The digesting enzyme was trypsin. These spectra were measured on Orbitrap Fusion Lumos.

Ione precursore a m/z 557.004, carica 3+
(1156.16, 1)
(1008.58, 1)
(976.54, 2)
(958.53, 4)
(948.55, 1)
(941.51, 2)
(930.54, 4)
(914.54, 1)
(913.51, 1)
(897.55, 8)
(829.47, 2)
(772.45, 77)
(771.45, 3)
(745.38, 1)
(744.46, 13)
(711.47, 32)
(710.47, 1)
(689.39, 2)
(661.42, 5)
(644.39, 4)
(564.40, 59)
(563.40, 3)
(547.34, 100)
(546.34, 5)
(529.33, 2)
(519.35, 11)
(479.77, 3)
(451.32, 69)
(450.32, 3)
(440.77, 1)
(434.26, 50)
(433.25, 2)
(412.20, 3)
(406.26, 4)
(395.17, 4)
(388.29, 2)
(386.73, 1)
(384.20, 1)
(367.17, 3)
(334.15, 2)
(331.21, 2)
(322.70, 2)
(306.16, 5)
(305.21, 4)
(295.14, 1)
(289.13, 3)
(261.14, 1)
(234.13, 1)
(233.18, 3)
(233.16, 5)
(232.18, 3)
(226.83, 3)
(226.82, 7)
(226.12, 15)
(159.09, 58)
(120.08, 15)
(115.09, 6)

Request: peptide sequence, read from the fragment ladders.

The precursor at m/z 557.004 with charge 3+ has a neutral mass of 1667.990 Da.

Starting from water plus a proton (19.018), the y series reads from the C-terminus:
y1 451.32: +432.30 = K(+304.21)
y2 564.40: +113.08 = L/I
y3 711.47: +147.07 = F
y4 897.55: +186.08 = W
Interval from the last y ion to the full peptide (MH+): 771.45 = a gap of unknown composition

b series | from N-terminus | start H+ (1.007):
b1 434.26: +433.25 = E with the terminal +304.21
b2 547.34: +113.08 = L/I
b3 644.39: +97.05 = P
b4 772.45: +128.06 = Q
b5 958.53: +186.08 = W
Mass difference, last b ion to MH+ minus H2O: 692.46 = a gap of unknown composition

It matches (+304.21)-EIPQWFIK(+304.21), which is 1667.990 Da by calculation. The steps do not tell L from I, so the letters chosen there are not shown by the ladders.

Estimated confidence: confident
Explained peaks:
547.34: b2
772.45: b4
451.32: y1
564.40: y2
159.09: imm. W
434.26: b1
711.47: y3
226.12: int. PQ
120.08: imm. F
744.46: a4
519.35: a2
897.55: y4
306.16: int. WF-CO
644.39: b3
305.21: tag ion
958.53: b5
406.26: a1
930.54: a5
412.20: int. PQW
334.15: int. WF
529.33: b2-H2O
941.51: b5-NH3
440.77: y4-NH3^2
1008.58: y5-NH3